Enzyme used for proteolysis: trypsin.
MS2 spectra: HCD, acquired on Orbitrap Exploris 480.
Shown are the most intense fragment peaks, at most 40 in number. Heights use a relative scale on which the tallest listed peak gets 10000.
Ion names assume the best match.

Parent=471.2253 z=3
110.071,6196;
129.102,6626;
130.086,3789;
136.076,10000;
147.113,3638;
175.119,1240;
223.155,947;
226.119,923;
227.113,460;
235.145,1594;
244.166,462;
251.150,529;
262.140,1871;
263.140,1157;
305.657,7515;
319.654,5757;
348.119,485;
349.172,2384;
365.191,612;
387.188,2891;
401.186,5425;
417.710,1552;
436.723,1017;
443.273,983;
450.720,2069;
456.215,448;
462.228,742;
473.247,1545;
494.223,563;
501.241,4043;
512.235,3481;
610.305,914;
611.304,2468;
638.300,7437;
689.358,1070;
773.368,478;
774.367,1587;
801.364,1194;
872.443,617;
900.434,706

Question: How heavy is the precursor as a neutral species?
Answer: Computed: 1410.654 Da. Method: (m/z − 1.00728) × 3.

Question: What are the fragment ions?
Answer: y1 147.113; y2 262.140; y3 349.172; y4 512.235; y5 611.304; y6 774.367; y7^2+ 456.215; b4 501.241; b5 638.300; b5^2+ 319.654; b6 801.364; b6^2+ 401.186; b7 900.434; b7^2+ 450.720; y1-H2O 129.102; y1-NH3 130.086; y4-H2O 494.223; b2-NH3 227.113; a4 473.247; a5 610.305; a6 773.368; a7 872.443; internal YV-CO 235.145; internal YV 263.140; Imm-H 110.071; Imm-Y 136.076

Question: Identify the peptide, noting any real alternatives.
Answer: SRQEHYVYSDK, 0.99